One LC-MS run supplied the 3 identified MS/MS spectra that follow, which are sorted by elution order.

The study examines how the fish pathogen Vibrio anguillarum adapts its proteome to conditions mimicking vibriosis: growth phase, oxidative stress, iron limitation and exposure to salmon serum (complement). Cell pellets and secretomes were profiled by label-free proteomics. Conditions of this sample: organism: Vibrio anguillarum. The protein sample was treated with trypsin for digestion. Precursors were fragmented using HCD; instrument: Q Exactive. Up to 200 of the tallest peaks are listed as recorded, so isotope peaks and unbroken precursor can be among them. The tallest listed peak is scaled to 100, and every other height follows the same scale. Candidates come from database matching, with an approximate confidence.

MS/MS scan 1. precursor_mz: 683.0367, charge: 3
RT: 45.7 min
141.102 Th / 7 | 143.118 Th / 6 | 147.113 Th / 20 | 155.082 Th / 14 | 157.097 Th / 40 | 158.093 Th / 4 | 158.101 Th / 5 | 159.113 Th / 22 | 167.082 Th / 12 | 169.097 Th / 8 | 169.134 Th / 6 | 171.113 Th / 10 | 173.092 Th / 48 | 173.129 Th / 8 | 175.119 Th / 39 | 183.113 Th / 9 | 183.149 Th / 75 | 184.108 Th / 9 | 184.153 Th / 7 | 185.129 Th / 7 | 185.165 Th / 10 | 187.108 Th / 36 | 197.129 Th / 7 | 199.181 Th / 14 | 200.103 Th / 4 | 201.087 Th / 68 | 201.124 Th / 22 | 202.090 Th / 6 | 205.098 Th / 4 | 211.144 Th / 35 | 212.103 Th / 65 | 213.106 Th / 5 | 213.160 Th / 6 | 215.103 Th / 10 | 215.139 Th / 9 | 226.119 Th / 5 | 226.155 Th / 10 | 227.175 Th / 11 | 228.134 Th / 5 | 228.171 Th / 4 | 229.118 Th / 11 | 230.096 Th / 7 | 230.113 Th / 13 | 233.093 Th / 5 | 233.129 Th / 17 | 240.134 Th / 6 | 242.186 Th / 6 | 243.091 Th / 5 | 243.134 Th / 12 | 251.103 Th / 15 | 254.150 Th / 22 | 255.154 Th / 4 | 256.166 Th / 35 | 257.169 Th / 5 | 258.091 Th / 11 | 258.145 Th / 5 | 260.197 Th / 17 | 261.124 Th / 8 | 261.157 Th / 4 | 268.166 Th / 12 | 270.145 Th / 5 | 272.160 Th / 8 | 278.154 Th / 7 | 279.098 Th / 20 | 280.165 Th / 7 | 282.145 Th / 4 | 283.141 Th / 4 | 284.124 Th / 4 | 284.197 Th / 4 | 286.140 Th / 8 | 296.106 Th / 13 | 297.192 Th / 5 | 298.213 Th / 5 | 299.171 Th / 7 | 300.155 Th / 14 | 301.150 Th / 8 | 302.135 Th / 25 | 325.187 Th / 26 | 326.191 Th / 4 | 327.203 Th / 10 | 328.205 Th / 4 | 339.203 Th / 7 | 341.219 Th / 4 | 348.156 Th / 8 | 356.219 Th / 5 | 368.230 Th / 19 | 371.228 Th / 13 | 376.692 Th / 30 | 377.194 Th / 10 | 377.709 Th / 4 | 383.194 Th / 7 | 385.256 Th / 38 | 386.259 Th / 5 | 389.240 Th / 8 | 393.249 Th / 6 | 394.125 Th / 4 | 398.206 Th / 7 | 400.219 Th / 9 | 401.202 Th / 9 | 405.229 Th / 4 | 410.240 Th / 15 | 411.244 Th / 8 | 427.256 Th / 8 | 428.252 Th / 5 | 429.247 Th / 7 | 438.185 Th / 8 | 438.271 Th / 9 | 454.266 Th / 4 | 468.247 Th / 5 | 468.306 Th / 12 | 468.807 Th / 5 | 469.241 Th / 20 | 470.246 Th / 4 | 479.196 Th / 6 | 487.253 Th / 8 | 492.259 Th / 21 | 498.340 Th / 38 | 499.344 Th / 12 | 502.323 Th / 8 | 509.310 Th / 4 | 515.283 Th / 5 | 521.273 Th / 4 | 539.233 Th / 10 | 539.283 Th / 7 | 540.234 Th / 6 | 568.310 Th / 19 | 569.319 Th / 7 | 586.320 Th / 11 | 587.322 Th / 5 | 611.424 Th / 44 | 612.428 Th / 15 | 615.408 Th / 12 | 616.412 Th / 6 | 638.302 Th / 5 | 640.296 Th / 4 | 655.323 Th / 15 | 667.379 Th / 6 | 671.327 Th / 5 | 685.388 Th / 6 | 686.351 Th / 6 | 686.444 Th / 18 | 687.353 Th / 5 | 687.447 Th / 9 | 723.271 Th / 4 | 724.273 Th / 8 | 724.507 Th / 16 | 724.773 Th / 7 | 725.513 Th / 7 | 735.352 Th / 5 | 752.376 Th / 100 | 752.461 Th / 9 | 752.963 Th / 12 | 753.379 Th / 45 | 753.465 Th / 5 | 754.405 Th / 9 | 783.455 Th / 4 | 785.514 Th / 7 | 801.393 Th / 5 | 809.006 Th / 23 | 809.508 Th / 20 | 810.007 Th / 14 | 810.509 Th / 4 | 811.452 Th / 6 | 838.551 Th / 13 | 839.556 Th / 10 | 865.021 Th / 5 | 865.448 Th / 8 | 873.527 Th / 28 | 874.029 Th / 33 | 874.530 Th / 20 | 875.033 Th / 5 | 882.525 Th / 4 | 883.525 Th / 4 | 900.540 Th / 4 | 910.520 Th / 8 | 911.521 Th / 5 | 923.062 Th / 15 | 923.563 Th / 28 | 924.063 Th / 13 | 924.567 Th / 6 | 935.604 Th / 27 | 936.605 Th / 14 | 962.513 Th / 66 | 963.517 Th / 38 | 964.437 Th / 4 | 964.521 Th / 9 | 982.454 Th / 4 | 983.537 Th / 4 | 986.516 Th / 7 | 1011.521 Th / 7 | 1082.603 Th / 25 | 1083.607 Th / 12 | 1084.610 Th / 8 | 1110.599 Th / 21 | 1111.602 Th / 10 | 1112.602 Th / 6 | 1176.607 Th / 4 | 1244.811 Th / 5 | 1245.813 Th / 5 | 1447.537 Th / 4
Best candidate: VSVTQAVSVDVPLPYSMVR
Match probability: 0.99
Assigned peaks: 158.093 = y1-NH3; 159.113 = a2; 169.097 = b2-H2O; 175.119 = y1; 187.108 = b2; 240.134 = internal AVS-H2O; 258.145 = internal AVS; 268.166 = b3-H2O; 283.141 = internal TQA-H2O; 284.124 = internal SVD-H2O; 299.171 = internal QAV; 301.150 = internal TQA; 302.135 = internal SVD; 348.156 = internal PYS; 376.692 = y6²⁺; 377.194 = y6²⁺ isotope; 400.219 = internal VTQA; 401.202 = internal VSVD; 405.229 = y3; 479.196 = internal PYSM; 492.259 = y4; 515.283 = b5; 568.310 = b6-H2O; 569.319 = b6-H2O isotope; 586.320 = b6; 587.322 = b6 isotope; 638.302 = y5-NH3; 655.323 = y5; 667.379 = b7-H2O; 685.388 = b7; 735.352 = y6-NH3; 752.376 = y6; 753.379 = y6 isotope; 754.405 = b8-H2O; 962.513 = y8; 963.517 = y8 isotope; 964.521 = y8 2nd isotope; 986.516 = b10; 1176.607 = y10

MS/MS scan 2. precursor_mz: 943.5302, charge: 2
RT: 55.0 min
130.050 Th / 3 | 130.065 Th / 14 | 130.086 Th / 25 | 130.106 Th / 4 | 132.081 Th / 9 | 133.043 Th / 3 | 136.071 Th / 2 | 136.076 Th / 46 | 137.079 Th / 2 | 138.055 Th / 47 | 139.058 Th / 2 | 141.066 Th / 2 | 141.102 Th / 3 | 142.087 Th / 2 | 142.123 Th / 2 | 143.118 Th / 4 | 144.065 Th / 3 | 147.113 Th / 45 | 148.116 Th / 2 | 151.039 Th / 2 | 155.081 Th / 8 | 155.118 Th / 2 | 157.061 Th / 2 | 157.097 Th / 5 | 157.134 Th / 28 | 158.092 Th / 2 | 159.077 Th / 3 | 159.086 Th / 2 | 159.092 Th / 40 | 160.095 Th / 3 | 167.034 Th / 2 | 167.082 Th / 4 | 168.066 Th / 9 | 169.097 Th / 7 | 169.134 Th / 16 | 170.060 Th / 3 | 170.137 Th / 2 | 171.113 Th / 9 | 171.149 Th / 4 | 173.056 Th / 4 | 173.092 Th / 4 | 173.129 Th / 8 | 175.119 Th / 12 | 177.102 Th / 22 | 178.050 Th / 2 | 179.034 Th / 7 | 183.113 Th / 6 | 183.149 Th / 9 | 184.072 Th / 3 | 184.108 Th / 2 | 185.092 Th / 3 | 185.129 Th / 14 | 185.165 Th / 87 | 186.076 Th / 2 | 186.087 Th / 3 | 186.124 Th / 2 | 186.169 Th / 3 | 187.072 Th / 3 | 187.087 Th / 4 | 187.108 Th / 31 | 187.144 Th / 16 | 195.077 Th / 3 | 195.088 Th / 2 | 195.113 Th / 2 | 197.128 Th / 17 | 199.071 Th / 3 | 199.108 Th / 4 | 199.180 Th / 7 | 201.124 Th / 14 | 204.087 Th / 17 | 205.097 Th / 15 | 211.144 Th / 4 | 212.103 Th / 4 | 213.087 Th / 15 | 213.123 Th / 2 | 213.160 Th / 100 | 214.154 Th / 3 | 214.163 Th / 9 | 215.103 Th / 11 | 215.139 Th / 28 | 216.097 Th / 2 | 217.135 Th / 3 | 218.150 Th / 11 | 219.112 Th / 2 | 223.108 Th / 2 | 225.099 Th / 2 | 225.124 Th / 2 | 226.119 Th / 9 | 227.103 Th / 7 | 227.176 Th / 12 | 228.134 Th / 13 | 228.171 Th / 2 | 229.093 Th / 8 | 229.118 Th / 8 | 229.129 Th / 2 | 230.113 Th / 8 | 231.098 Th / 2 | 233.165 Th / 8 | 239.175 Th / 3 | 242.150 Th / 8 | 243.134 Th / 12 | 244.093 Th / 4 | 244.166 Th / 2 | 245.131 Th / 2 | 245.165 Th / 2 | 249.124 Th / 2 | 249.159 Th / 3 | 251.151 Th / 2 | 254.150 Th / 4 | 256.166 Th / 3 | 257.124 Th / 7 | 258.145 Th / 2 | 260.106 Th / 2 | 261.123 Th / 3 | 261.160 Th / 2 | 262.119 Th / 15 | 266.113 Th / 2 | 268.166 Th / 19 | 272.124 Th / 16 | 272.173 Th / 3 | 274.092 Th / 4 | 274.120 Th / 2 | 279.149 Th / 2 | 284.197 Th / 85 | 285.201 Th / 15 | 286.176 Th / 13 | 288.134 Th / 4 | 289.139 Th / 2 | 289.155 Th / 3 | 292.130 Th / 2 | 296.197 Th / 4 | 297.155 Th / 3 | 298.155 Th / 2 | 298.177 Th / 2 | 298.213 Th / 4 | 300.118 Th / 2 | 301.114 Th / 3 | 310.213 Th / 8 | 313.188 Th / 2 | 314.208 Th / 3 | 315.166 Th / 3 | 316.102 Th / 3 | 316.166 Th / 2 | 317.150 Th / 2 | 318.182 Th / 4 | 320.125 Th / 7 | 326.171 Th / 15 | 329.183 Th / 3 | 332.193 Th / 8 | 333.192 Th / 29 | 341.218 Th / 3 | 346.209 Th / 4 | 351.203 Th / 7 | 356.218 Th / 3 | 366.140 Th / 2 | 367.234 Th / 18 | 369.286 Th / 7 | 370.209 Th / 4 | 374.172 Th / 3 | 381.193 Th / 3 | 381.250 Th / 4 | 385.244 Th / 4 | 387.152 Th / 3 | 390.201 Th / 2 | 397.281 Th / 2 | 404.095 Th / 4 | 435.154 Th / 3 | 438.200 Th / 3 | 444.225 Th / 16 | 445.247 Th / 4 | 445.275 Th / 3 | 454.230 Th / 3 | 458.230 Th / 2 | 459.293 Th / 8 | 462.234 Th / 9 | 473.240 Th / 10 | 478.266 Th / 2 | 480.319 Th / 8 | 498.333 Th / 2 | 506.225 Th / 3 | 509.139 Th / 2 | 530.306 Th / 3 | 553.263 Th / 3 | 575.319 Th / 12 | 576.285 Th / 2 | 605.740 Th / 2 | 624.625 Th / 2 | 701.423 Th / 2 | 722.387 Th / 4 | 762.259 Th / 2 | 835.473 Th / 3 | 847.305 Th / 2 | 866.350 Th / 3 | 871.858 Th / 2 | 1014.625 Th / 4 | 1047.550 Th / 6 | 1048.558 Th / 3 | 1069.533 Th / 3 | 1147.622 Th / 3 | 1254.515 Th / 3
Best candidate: IVAITLNNPDLFIEWK
Match probability: 0.95
Assigned peaks: 130.086 = y1-NH3; 147.113 = y1; 148.116 = y1 isotope; 159.092 = W immonium; 160.095 = W immonium isotope; 185.165 = a2; 213.160 = b2; 214.163 = b2 isotope; 268.166 = internal AIT-H2O; 284.197 = b3; 285.201 = b3 isotope; 286.176 = internal AIT; 326.171 = internal PDL; 329.183 = internal TLN; 333.192 = y2; 369.286 = a4; 385.244 = internal VAIT; 390.201 = internal FIE; 397.281 = b4; 444.225 = y3-H2O; 462.234 = y3; 473.240 = internal PDLF; 480.319 = b5-H2O; 498.333 = b5; 575.319 = y4; 576.285 = internal FIEW; 722.387 = y5; 835.473 = y6; 1047.550 = y8; 1048.558 = y8 isotope

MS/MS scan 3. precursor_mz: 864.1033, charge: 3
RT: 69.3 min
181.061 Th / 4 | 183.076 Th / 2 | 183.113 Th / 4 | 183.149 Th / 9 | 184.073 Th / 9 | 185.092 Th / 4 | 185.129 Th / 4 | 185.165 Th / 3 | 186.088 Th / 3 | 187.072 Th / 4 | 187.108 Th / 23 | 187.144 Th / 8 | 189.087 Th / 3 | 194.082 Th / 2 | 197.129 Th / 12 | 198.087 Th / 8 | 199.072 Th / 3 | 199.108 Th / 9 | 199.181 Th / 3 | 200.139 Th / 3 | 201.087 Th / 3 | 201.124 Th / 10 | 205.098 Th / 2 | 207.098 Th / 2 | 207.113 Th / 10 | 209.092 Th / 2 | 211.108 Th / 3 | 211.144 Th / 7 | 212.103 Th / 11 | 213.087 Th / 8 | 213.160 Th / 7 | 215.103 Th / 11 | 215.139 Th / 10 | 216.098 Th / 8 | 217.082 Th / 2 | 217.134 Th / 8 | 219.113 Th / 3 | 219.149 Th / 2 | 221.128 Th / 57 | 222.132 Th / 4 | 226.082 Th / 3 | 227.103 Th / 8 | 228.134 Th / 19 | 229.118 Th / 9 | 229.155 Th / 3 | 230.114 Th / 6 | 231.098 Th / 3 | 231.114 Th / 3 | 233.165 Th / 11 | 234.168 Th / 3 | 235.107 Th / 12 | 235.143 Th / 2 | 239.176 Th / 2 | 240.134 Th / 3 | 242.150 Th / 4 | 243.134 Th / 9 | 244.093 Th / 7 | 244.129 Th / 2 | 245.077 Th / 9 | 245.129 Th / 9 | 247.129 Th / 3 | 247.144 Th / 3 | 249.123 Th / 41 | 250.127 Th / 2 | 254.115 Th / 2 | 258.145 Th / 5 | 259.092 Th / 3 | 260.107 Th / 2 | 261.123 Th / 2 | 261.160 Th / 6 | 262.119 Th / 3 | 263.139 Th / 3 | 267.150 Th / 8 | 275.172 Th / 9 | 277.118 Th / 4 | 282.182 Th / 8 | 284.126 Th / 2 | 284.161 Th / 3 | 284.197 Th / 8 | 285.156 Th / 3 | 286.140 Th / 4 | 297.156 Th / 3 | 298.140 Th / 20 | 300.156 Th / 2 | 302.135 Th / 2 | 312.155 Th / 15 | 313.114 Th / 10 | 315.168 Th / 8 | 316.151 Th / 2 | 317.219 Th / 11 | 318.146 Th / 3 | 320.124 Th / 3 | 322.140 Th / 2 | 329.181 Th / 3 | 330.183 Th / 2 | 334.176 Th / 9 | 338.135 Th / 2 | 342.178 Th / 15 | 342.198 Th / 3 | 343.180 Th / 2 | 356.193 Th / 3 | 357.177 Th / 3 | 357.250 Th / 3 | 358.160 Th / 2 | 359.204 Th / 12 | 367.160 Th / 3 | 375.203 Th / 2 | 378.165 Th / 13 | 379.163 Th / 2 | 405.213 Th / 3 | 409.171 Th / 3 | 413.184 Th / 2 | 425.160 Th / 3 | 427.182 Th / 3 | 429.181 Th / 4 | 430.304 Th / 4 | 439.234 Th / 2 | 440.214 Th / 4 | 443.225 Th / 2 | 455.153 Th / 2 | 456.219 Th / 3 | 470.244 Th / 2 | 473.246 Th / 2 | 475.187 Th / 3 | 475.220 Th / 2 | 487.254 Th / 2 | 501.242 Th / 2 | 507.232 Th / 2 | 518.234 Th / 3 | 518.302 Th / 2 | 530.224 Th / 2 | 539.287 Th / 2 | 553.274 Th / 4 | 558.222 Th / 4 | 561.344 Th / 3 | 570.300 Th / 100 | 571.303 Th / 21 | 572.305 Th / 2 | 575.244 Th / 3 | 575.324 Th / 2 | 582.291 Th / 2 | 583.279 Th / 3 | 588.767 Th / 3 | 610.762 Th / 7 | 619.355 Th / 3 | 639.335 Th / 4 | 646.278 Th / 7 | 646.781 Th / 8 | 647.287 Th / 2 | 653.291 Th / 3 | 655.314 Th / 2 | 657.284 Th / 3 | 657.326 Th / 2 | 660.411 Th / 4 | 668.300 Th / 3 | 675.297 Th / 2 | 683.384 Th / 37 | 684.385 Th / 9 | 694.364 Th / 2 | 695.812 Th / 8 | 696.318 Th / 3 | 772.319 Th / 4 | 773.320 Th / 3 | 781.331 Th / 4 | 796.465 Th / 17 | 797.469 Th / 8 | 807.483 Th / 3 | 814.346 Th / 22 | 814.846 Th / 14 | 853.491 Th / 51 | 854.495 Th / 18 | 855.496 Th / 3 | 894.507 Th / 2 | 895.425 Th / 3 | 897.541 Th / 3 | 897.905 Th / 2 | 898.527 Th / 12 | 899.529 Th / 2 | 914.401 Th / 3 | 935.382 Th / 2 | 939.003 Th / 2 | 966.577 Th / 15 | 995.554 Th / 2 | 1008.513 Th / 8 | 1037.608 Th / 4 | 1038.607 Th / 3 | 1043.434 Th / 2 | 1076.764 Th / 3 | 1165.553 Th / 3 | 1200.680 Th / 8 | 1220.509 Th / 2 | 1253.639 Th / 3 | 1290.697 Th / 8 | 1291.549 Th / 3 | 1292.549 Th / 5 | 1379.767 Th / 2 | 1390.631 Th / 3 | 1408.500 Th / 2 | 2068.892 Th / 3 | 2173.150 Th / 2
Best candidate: TFEPEAMEVDAAVYALGLLPNPSR
Match probability: 0.90
Assigned peaks: 183.076 = internal EA-H2O; 183.149 = internal LP-CO; 185.092 = internal PS; 185.129 = internal AL; 187.072 = internal DA; 187.108 = internal VD-CO; 199.108 = internal EP-CO; 201.087 = internal EA; 201.124 = internal EV-CO; 207.113 = internal YA-CO; 209.092 = internal EP-H2O; 211.108 = internal EV-H2O; 211.144 = internal LP; 212.103 = internal PN; 215.103 = internal VD; 221.128 = a2; 222.132 = a2 isotope; 227.103 = internal EP; 229.118 = internal EV; 231.114 = b2-H2O; 235.107 = internal YA; 235.143 = internal VY-CO; 242.150 = internal AAV; 245.129 = y2-NH3; 249.123 = b2; 250.127 = b2 isotope; 263.139 = internal VY; 277.118 = internal FE; 284.197 = internal LGL; 286.140 = internal VDA; 298.140 = internal PEA; 334.176 = internal AVY; 342.178 = y3-NH3; 342.198 = y6²⁺; 343.180 = y3-NH3 isotope; 357.177 = internal VDAA; 359.204 = y3; 378.165 = b3; 405.213 = internal AAVY; 427.182 = internal EPEA; 429.181 = internal PEAM; 456.219 = y4-NH3; 473.246 = y4; 475.187 = internal MEVD; 475.220 = b4; 553.274 = y5-NH3; 558.222 = internal PEAME; 570.300 = y5; 571.303 = y5 isotope; 572.305 = y5 2nd isotope; 657.284 = b6-H2O; 675.297 = b6; 683.384 = y6; 684.385 = y6 isotope; 796.465 = y7; 797.469 = y7 isotope; 853.491 = y8; 854.495 = y8 isotope; 855.496 = y8 2nd isotope; 935.382 = b8; 966.577 = y9; 1037.608 = y10; 1038.607 = y10 isotope; 1200.680 = y11; 1220.509 = b11; 1291.549 = b12; 1292.549 = b12 isotope; 1390.631 = b13